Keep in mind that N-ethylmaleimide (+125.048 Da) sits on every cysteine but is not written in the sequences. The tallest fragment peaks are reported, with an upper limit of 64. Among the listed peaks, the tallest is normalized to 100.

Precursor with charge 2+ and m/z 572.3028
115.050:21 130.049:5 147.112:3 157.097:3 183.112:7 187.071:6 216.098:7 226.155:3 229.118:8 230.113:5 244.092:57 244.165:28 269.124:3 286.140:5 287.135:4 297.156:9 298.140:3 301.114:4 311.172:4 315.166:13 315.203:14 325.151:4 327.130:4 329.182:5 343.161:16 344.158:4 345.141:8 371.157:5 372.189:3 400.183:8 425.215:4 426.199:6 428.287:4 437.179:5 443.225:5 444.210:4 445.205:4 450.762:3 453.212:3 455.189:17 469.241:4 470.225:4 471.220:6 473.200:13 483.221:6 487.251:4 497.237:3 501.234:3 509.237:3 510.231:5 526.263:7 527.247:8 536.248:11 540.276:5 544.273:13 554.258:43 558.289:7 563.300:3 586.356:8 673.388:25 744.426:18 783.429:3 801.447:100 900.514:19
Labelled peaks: y1+ +K (147.112); y2+ +P (244.165); y3+ +A (315.203); y4+ +L (428.287); y6+ +SA (586.356); y7+ +S (673.388); y8+ +A (744.426); y9+ +G (801.447); y10+ +V (900.514); y10++ (450.762); b2+ +GG (115.050); b3+ +E (244.092); b4+ +V (343.161); b5+ +G (400.183); b6+ +A (471.220); y2-H2O+ (226.155); y9-H2O+ (783.429); b4-H2O+ (325.151); b6-H2O+ (453.212); a3+ (216.098); a4+ (315.166); a5+ (372.189); a6+ (443.225); precursor-H2O++ (563.300); int VG (157.097); int GE (187.071); int EV (229.118); int GEV (286.140)
Top candidate: GGEVGASSALAPK - 0.99
Formula: C48H82N14O18 | Calculated monoisotopic mass: 1142.5932 Da | Precursor error: -1.8 ppm | Intensity explained: 61% | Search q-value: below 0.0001

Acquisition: The study's record names Yarrowia lipolytica and Rhodotorula toruloides. Conditions of this sample: strain: IFO0880; material: cells; method: label-free data-dependent acquisition, Orbitrap Fusion Lumos. Enzyme used for proteolysis: trypsin. Acquired with HCD fragmentation.